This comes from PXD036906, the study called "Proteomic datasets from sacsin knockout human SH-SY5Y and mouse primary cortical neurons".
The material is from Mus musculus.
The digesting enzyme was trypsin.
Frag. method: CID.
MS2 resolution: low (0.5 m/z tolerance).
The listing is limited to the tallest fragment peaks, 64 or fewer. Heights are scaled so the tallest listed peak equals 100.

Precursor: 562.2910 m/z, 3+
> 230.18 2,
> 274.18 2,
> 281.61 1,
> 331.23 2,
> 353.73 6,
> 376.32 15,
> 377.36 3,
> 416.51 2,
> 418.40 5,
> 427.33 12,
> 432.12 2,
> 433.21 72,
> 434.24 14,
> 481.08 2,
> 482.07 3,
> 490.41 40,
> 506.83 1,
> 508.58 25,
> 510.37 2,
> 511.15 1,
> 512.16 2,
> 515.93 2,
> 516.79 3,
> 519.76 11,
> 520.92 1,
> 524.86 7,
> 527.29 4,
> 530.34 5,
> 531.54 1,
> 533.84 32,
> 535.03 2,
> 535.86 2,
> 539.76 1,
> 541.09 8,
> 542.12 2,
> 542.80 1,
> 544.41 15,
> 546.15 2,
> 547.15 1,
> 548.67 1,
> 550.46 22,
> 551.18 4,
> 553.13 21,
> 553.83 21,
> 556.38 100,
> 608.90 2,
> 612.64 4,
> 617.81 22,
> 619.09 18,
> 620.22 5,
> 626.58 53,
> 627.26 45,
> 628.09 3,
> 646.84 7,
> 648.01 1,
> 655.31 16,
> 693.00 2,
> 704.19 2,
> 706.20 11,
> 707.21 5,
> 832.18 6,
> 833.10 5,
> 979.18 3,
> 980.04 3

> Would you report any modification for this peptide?
Yes. Present: a TMT 6/10/11-plex tag on the N-terminus, oxidation on M7 and a TMT 6/10/11-plex tag on K12.

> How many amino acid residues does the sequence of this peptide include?
It contains 12 residues.

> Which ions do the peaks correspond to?
376.32 -> y1 | 433.21 -> y2 | 619.09 -> y4 | 706.20 -> y5 | 353.73 -> y5²⁺ | 427.33 -> y6²⁺ | 519.76 -> y8²⁺ | 627.26 -> y10²⁺ | 331.23 -> b1 | 432.12 -> b2 | 832.18 -> b6 | 979.18 -> b7 | 490.41 -> b7²⁺ | 533.84 -> b8²⁺ | 626.58 -> b10²⁺ | 655.31 -> b11²⁺ | 553.13 -> b9-H2O²⁺ | 617.81 -> b10-H2O²⁺ | 556.38 -> parent-H2O³⁺ | 377.36 -> y1 isotope | 434.24 -> y2 isotope | 620.22 -> y4 isotope | 707.21 -> y5 isotope

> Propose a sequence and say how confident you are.
* [TMT6plex]-TTQSGQM[Oxidation]SGEGK[TMT6plex] (prob. 99%)

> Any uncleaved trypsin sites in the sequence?
No missed cleavages.

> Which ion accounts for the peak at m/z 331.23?
mz=331.23; ion=b1; description=the first residue (T), charge 1+

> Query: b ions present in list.
b1, b2, b6, b7, b8, b10 and b11.

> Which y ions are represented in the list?
y1, y2, y4, y5, y6, y8 and y10.